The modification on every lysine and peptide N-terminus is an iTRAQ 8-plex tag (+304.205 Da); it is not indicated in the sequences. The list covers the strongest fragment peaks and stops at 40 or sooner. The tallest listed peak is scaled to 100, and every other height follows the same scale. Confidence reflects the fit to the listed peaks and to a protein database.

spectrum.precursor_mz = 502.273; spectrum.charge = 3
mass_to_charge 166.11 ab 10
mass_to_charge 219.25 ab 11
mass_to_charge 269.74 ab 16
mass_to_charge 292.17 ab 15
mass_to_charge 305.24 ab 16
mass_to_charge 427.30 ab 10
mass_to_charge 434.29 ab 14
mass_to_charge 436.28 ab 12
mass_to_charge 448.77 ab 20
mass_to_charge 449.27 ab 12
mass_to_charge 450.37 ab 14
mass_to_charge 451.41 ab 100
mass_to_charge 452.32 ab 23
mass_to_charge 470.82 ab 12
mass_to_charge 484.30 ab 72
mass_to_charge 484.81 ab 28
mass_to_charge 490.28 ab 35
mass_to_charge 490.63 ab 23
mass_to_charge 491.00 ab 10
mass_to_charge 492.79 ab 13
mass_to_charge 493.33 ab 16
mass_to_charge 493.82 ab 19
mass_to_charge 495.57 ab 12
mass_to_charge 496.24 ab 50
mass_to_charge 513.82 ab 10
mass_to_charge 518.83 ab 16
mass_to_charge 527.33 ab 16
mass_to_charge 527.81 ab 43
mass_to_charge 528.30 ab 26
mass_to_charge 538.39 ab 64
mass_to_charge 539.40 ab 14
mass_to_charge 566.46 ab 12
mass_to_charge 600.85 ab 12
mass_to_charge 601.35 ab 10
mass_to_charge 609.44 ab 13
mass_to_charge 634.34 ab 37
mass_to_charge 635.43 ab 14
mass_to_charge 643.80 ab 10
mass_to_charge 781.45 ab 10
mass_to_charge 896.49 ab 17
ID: EAEFDASK (99%)
Formula: C52[13C]14H105N15[15N]2O22; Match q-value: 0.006; Protein match: Myosin light chain 3 (Myl3, P16409); Protein's organism: Rattus norvegicus; Observed mass: 1503.797 Da
Ions assigned: 451.41 -> y1 | 538.39 -> y2 | 269.74 -> y2^2+ | 609.44 -> y3 | 305.24 -> y3^2+ | 436.28 -> y5^2+ | 434.29 -> b1 | 634.34 -> b3 | 781.45 -> b4 | 896.49 -> b5 | 448.77 -> b5^2+ | 484.30 -> b6^2+ | 527.81 -> b7^2+ | 427.30 -> y5-H2O^2+ | 518.83 -> b7-H2O^2+ | 496.24 -> p-H2O^3+ | 452.32 -> y1 M+1 | 539.40 -> y2 M+1 | 635.43 -> b3 M+1

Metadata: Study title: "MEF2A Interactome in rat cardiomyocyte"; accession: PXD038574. Sample from Rattus norvegicus. Sample conditions: strain: Sprague Dawley; material: primary neonatal cardiomyocytes; treatment: anti-Flag immunoprecipitation; medium: DMEM/F12 with 10% fetal bovine serum; mixed conditions: 3 Flag-MEF2A transfected and 3 non-transfected control IPs. Peptides were generated by digestion with trypsin. Acquired on Orbitrap Fusion with CID. Expect fragment mass errors of up to 0.5 m/z.